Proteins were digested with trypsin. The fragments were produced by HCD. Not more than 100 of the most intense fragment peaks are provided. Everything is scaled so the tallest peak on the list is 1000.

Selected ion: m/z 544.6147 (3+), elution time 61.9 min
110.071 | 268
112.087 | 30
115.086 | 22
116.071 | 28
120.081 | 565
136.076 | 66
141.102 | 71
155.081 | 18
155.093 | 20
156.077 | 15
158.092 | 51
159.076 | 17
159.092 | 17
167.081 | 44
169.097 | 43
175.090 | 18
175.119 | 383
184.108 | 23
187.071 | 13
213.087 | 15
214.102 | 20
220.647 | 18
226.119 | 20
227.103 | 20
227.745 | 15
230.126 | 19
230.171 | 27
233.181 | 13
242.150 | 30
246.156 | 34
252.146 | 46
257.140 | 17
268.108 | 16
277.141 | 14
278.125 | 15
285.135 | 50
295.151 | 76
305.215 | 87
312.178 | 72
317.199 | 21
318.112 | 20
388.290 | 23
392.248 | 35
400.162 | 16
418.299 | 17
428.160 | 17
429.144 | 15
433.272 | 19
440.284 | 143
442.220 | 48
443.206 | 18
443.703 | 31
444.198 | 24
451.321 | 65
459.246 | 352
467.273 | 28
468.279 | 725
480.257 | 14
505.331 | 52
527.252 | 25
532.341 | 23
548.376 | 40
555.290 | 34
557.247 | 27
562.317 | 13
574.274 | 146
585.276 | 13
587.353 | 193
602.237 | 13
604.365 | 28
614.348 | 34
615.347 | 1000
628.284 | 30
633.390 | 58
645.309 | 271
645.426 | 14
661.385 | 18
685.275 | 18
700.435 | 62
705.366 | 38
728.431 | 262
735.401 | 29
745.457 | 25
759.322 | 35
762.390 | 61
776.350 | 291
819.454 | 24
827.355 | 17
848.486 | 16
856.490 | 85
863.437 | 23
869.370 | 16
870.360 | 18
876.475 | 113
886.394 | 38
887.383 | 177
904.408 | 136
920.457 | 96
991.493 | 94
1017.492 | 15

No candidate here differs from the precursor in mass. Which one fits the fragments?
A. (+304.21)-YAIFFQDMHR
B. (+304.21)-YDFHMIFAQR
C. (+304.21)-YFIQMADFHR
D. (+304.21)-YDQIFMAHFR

Choose C, (+304.21)-YFIQMADFHR.

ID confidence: 99%
Peak labels: y1 at 175.119 | y2 at 312.178 | y3 at 459.246 | y3++ at 230.126 | y4 at 574.274 | y5 at 645.309 | y6 at 776.350 | y7 at 904.408 | y8 at 1017.492 | b1 at 468.279 | b2 at 615.347 | b3 at 728.431 | b4 at 856.490 | y1-NH3 at 158.092 | y2-NH3 at 295.151 | y3-NH3 at 442.220 | y4-NH3 at 557.247 | y5-NH3 at 628.284 | y6-NH3 at 759.322 | y7-H2O at 886.394 | y7-NH3 at 887.383 | y7-H2O++ at 443.703 | y7-NH3++ at 444.198 | a1 at 440.284 | a2 at 587.353 | a3 at 700.435 | int AD-CO at 159.076 | int AD at 187.071 | int IQ at 242.150 | int FH-CO at 257.140 | int FH at 285.135 | int MAD at 318.112 | int DFH at 400.162 | immonium H at 110.071 | immonium R-NH3 at 112.087 | immonium F at 120.081 | immonium Y at 136.076 | intact tag at 305.215